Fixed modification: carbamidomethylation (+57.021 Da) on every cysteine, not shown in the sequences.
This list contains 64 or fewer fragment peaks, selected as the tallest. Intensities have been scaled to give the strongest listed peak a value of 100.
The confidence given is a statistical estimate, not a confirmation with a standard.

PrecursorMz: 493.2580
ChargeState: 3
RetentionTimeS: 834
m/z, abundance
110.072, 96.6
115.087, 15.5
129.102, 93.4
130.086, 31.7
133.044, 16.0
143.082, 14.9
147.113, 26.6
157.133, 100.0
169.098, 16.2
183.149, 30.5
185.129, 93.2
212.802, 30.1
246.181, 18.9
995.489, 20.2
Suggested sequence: IAAAGVCHSDLHVK
Probability correct: 90%
Molecular formula: C63H104N20O19S
Calculated monoisotopic mass: 1476.7507 Da
Error: +1.0 ppm
Bond coverage: 4 of 13
Neutral mass: 1476.752 Da
Peak assignments: 147.113 -> y1, 246.181 -> y2, 995.489 -> y8, 185.129 -> b2, 129.102 -> y1-H2O, 130.086 -> y1-NH3, 157.133 -> a2, 115.087 -> internal AA-CO, 143.082 -> internal AA, 110.072 -> H immonium, 133.044 -> C(cam) immonium

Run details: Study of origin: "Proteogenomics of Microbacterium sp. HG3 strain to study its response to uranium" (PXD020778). Sample source (organism): Microbacterium sp. Sample conditions: strain: HG3. The protease here was trypsin. Spectra from Q Exactive HF.